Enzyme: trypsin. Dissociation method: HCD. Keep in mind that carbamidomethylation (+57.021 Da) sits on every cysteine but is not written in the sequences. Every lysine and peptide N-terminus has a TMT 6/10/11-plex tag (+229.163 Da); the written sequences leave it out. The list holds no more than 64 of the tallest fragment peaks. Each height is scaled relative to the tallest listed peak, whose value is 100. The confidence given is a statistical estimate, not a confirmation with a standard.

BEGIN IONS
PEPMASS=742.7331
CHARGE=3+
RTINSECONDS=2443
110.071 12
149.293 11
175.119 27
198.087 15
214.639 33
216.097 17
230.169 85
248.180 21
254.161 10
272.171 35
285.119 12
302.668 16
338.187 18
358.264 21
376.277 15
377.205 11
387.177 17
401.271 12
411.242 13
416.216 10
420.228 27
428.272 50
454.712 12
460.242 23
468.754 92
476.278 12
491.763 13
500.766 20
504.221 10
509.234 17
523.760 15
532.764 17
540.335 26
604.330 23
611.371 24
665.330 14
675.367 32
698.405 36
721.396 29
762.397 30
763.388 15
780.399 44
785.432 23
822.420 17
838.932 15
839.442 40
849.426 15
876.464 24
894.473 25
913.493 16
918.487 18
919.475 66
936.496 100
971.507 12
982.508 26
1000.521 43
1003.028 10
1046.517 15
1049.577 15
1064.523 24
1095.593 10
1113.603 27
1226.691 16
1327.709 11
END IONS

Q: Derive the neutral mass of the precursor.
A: Neutral mass: 2225.177 Da; formula: (m/z − 1.00728) × 3.

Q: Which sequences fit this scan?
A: M(ox)VQASSQSLLPPAQDRPR (99%)

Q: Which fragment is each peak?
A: y1 = 175.119, int(SQ-H2O) = 198.087, y3++ = 214.639, int(SQ) = 216.097, whole tag = 230.169, y2-H2O = 254.161, y2 = 272.171, b1 = 377.205, y3-NH3 = 411.242, int(SQSL) = 416.216, y7++ = 420.228, y3 = 428.272, y8-NH3++ = 460.242, y8++ = 468.754, int(PPAQD) = 509.234, b3-CH4SO = 540.335, b3 = 604.330, b4-CH4SO = 611.371, int(PPAQDR) = 665.330, b4 = 675.367, b5-CH4SO = 698.405, precursor-CH4SO+++ = 721.396, b5 = 762.397, b6-CH4SO = 785.432, y7-NH3 = 822.420, y7 = 839.442, b6 = 849.426, b7-CH4SO = 913.493, y8-H2O = 918.487, y8-NH3 = 919.475, y8 = 936.496, b8-CH4SO = 1000.521, b8-H2O = 1046.517, y9 = 1049.577, b8 = 1064.523, b9-CH4SO = 1113.603, b10-CH4SO = 1226.691

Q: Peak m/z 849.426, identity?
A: m/z 849.426 is assigned as b6, that is, the first 6 residues (MVQASS), charge 1+.

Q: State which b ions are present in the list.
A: b1, b3, b4, b5, b6 and b8.

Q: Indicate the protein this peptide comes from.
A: Serine/arginine repetitive matrix protein 2 (Srrm2, Q8BTI8, Mus musculus), residues 2386 to 2403.

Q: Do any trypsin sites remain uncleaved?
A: None.